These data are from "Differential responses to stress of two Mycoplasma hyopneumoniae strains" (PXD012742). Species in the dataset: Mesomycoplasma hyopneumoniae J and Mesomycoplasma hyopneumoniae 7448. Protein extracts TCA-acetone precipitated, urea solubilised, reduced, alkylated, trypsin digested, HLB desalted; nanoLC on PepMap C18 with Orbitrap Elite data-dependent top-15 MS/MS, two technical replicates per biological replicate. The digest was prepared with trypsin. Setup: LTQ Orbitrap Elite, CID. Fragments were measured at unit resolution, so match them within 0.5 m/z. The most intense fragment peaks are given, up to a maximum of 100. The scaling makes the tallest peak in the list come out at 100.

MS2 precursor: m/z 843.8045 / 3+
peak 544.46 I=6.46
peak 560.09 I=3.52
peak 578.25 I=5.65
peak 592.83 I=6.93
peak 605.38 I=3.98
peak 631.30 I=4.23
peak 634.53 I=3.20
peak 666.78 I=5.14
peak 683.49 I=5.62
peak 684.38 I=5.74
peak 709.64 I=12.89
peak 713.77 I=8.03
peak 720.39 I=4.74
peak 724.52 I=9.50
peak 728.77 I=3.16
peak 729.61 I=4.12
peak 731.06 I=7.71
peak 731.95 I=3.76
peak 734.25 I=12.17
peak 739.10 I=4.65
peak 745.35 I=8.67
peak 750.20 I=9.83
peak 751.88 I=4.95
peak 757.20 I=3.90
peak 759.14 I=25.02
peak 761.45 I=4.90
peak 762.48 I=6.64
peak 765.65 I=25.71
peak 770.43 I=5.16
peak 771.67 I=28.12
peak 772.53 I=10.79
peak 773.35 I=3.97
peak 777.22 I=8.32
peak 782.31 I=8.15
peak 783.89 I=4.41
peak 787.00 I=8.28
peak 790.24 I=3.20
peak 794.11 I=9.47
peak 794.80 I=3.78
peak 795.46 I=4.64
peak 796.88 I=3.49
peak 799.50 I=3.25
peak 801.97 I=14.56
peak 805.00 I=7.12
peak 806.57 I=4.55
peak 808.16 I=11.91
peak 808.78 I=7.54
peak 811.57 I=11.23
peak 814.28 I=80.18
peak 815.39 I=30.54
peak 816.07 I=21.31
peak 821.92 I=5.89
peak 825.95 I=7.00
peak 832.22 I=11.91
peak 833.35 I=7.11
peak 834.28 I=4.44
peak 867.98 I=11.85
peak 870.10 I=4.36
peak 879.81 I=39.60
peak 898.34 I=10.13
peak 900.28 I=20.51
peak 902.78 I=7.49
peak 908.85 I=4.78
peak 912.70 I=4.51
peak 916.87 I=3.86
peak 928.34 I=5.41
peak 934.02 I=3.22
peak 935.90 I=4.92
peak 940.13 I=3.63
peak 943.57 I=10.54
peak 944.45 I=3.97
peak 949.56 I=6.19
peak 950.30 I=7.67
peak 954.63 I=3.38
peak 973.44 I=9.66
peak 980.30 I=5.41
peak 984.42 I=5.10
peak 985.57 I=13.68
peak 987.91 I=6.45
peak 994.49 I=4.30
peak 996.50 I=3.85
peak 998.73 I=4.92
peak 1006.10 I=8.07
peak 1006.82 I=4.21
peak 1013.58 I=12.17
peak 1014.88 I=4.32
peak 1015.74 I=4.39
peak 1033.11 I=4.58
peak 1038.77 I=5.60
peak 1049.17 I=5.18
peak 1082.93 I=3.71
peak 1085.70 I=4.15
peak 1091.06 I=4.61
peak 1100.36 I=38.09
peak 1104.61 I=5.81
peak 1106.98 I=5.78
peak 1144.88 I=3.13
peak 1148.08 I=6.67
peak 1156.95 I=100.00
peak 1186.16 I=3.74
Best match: FARQKNTLKDSQVLKPNTEIQA
P(correct): 90%
Modified residues: none
Elemental formula: C110H185N33O35
Calculated mass: 2528.3711 Da
Precursor error: +8.1 ppm
Bonds covered: 9 of 21
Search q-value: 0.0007
Precursor neutral mass: 2528.392 Da
Residues whose order the peaks leave open: F1-K5, T7-Q12, P16-E19
What each peak is: 631.30 b5+ | 709.64 b12++ | 745.35 b6+ | 759.14 b13++ | 814.28 b21+++ | 879.81 b15++ | 900.28 y8+ | 1013.58 y9+ | 1100.36 b19++ | 1156.95 b20++